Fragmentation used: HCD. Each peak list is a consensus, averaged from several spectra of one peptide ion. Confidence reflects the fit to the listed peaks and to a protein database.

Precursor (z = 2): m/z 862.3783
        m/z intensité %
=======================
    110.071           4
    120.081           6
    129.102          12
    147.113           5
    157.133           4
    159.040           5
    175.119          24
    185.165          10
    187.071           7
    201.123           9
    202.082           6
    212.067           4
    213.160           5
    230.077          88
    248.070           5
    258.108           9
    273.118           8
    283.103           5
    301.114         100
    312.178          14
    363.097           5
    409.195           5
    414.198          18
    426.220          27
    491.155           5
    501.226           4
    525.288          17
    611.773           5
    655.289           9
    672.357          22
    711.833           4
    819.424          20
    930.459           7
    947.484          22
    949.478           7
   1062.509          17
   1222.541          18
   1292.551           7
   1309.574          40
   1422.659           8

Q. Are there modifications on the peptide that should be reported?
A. Yes, it is modified: carboxylation on D1 and carbamidomethylation on C6.

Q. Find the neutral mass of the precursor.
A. That works out to 1722.742 Da: (m/z − 1.00728) × 2.

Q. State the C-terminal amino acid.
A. Arginine (R)

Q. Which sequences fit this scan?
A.
1) D[Carboxy]AALSC[Carbamidomethyl]DQFFVNHR (prob. 0.99)

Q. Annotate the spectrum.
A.
110.071: imm H
120.081: imm F
175.119: y1
201.123: int. LS
248.070: int. SC[Carbamidomethyl]
312.178: y2
363.097: int. SC[Carbamidomethyl]D
409.195: y3-NH3
426.220: y3
491.155: int. SC[Carbamidomethyl]DQ
525.288: y4
611.773: y9++
655.289: y10++
672.357: y5
711.833: y11++
819.424: y6
930.459: y7-NH3
947.484: y7
1062.509: y8
1222.541: y9
1292.551: y10-NH3
1309.574: y10
1422.659: y11

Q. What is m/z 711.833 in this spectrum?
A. m/z 711.833 is due to y11++, that is, the last 11 residues (LSCDQFFVNHR), charge 2+.

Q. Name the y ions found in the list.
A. y1, y2, y3, y4, y5, y6, y7, y8, y9, y10 and y11.